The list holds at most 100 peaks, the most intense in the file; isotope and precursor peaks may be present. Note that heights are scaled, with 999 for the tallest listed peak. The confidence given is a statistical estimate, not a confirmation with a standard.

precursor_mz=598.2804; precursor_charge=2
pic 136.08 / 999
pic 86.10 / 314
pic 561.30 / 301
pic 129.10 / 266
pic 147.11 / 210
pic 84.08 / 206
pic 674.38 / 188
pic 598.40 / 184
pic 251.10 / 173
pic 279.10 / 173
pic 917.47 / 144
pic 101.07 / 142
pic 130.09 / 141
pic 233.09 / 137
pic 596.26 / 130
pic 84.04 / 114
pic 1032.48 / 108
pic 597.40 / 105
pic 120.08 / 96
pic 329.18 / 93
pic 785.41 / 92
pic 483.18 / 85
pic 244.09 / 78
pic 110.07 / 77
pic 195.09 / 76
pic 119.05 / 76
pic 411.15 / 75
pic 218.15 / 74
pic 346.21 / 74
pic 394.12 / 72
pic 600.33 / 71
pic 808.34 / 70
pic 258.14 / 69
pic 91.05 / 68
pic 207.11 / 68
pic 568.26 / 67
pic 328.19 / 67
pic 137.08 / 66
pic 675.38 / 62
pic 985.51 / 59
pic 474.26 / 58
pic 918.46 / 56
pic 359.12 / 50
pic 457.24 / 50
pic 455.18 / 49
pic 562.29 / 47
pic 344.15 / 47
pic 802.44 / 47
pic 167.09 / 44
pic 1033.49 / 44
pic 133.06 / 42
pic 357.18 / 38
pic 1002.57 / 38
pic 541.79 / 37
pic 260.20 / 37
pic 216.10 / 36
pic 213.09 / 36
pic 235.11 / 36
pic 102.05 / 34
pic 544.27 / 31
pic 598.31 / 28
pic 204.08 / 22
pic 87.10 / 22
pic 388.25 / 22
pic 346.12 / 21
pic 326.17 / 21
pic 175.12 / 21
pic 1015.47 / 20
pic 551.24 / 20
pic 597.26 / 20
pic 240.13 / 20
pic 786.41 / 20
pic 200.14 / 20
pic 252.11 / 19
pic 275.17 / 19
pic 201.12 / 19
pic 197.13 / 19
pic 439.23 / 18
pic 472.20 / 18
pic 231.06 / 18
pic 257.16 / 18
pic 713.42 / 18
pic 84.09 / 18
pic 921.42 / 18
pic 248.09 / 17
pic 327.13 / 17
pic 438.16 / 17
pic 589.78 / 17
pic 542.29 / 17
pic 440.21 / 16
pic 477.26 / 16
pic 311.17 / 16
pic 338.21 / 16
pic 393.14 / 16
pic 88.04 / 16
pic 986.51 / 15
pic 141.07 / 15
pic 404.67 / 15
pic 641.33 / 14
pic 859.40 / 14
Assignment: YDDQLSQQAK
Certainty: 99%
PTMs: none; Elemental formula: C50H78N14O20; Mass error: -4.5 ppm; Intensity explained: 65%; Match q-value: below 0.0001
Peaks accounted for: 84.04 Q-NH3 immonium, 84.08 K-NH3 immonium, 86.10 L/I immonium, 87.10 L/I immonium iso1, 88.04 D immonium, 101.07 Q immonium, 129.10 y1-H2O, 130.09 y1-NH3, 136.08 Y immonium, 137.08 Y immonium iso1, 147.11 y1, 200.14 y2-H2O, 201.12 y2-NH3, 216.10 internal-SQ, 218.15 y2, 231.06 internal-DD, 244.09 internal-DQ, 251.10 a2, 252.11 a2 iso1, 279.10 b2, 328.19 y3-H2O, 329.18 y3-NH3, 344.15 internal-SQQ, 346.21 y3, 357.18 internal-DQL, 359.12 internal-DDQ, 394.12 b3, 457.24 y4-NH3, 474.26 y4, 544.27 y5-NH3, 561.30 y5, 674.38 y6, 675.38 y6 iso1, 785.41 y7-NH3, 786.41 y7-NH3 iso1, 802.44 y7, 917.47 y8, 1015.47 y9-NH3, 1032.48 y9, 1033.49 y9 iso1
Another precursor seems to contribute: C[+57.0215]ANHLPDIQK, 2+, precursor 598.30. Ions: 275.17 y2, 346.12 b3, 388.25 y3, 483.18 b4, 596.26 b5, 600.33 y5, 713.42 y6, 808.34 b7, 921.42 b8

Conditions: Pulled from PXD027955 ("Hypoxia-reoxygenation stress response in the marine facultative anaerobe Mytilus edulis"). The biological material was derived from Mytilus edulis. Sample conditions: material: digestive gland mitochondria; extract: phosphoprotein enrichment; treatment: normoxic control. The peptides result from digestion with trypsin. The mass spectrometer used for acquisition was Q Exactive.